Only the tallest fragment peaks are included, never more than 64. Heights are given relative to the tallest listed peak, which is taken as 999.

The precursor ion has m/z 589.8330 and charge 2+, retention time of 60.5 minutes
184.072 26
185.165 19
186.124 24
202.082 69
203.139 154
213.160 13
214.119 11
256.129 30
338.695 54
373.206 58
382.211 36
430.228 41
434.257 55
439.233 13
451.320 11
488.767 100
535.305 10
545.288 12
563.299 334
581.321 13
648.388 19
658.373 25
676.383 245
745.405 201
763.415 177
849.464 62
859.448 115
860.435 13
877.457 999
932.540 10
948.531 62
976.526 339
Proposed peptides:
#1 (+304.21)-EELSNVLA (99%)
Formula: C45[13C]7H88N10[15N]2O18 | Monoisotopic mass: 1177.6515 Da | Error: -0.1 ppm | Share of listed intensity explained: 89% | Protein match: Large ribosomal subunit protein eL36 (Rpl36, P47964) | Position in protein: 88-95 | Organism: Mus musculus
Annotated peaks:
184.072 26 int SN-H2O
185.165 19 int VL-CO
186.124 24 int NV-CO
202.082 69 int SN
203.139 154 y2
213.160 13 int VL
214.119 11 int NV
256.129 30 ?
338.695 54 ?
373.206 58 ?
382.211 36 ?
430.228 41 ?
434.257 55 b1
439.233 13 ?
451.320 11 ?
488.767 100 ?
535.305 10 a2
545.288 12 b2-H2O
563.299 334 b2
581.321 13 precursor-NH3++
648.388 19 a3
658.373 25 b3-H2O
676.383 245 b3
745.405 201 y7
763.415 177 b4
849.464 62 a5
859.448 115 b5-H2O
860.435 13 b5-NH3
877.457 999 b5
932.540 10 ?
948.531 62 a6
976.526 339 b6

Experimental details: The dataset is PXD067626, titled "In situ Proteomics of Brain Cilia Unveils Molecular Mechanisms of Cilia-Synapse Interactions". The sample was taken from Mus musculus. Experimental condition: extract: streptavidin-enriched biotinylated proteins; fraction: fraction 3. Proteins were digested with trypsin. MS2 fragmentation method: HCD.